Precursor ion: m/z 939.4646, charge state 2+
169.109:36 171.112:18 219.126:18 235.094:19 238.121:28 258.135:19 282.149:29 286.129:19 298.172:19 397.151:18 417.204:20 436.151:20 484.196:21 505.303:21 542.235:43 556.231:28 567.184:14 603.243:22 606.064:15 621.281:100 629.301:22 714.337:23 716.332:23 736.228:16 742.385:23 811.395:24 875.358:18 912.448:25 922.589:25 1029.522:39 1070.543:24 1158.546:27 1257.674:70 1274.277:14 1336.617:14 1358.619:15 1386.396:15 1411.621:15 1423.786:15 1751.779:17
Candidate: SPPPYSSITVEVPTTSDT
Reliability: 0.90
Modifications: none
Calculated mass: 1876.8942 Da
Precursor mass error: +10.9 ppm
Matched intensity: 38%
Bond coverage: 7 of 17
Protein match: NEDD4 family-interacting protein 2 (NDFIP2, Q9NV92)
Protein positions: 147-164
Protein's organism: Homo sapiens
Measured neutral mass: 1876.915 Da
Order not fixed by the main ion series: S1-P3, P4-S6, I8-V10, P13-S16, D17-T18
Ions assigned:
169.109 36 ?
171.112 18 ?
219.126 18 ?
235.094 19 y2
238.121 28 ?
258.135 19 ?
282.149 29 b3
286.129 19 ?
298.172 19 ?
397.151 18 ?
417.204 20 ?
436.151 20 ?
484.196 21 ?
505.303 21 ?
542.235 43 ?
556.231 28 ?
567.184 14 ?
603.243 22 ?
606.064 15 ?
621.281 100 y6
629.301 22 b6
714.337 23 ?
716.332 23 b7
736.228 16 ?
742.385 23 ?
811.395 24 b8-H2O
875.358 18 ?
912.448 25 b9-H2O
922.589 25 ?
1029.522 39 b10
1070.543 24 ?
1158.546 27 b11
1257.674 70 b12
1274.277 14 ?
1336.617 14 ?
1358.619 15 ?
1386.396 15 ?
1411.621 15 ?
1423.786 15 ?
1751.779 17 ?

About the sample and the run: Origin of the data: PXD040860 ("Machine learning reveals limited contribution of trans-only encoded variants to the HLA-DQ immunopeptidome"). Source species: Homo sapiens. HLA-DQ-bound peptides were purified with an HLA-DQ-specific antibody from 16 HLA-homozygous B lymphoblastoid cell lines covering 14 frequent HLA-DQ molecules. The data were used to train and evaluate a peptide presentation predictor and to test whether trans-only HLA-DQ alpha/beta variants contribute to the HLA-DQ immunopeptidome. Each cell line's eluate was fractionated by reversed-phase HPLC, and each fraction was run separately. The sample: run type: fraction series; strain: IHW09093; material: HLA-homozygous B lymphoblastoid cells; medium: RPMI with 15% fetal bovine serum and sodium pyruvate; extract: HLA-DQ-bound peptides (SPVL3 antibody affinity eluate); fraction: RP-HPLC fraction 21. The spectra come from peptides that were not subjected to protease digestion. Mass spectrometer used: TripleTOF 5600.